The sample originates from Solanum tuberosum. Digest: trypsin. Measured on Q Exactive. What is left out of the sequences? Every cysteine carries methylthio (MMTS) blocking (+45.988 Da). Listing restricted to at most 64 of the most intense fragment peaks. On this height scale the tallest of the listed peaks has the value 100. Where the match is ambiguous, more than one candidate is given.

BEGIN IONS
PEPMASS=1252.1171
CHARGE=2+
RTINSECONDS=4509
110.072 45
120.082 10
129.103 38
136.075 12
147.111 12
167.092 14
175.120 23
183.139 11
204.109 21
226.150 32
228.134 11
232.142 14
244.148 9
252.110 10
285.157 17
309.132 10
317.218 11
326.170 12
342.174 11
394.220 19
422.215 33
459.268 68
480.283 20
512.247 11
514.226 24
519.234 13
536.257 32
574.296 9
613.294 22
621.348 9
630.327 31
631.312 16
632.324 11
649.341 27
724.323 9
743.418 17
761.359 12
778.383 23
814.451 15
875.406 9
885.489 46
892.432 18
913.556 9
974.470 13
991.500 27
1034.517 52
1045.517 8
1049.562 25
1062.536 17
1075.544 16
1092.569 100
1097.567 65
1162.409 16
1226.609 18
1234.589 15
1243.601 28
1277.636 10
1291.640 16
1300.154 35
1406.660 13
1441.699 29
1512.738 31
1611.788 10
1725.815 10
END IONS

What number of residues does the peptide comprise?
A total of 25 residues.

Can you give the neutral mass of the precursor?
The neutral mass is 2502.220 Da, from (m/z − 1.00728) × 2.

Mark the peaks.
y1 +R 175.120, y2 +G 232.142, y5 +GGL 459.268, y7 +GN 630.327, y8 +L 743.418, y9 +A 814.451, y10 +A 885.489, y12 +PD 1097.567, y13 +E 1226.609, y15 +SQ 1441.699, y16 +A 1512.738, y17 +V 1611.788, b2 +NL 228.134, b3 +G 285.157, b4 +H 422.215, b5 +N 536.257, b6 +L 649.341, b7 +E 778.383, b8 +N 892.432, b9 +V 991.500, b10 +A 1062.536, b12 +SQ 1277.636, b13 +E 1406.660, y7-NH3 613.294, b5-NH3 519.234, b6-NH3 632.324, b7-NH3 761.359, b8-NH3 875.406, b9-NH3 974.470, b10-NH3 1045.517, a4 394.220, a6 621.348, precursor-NH3^2 1243.601, int HN 252.110, int GHN 309.132, int LGNG 342.174, imm(H) 110.072

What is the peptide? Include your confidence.
1. NLGHNLENVASQEPDAALGNGGLGR (0.99)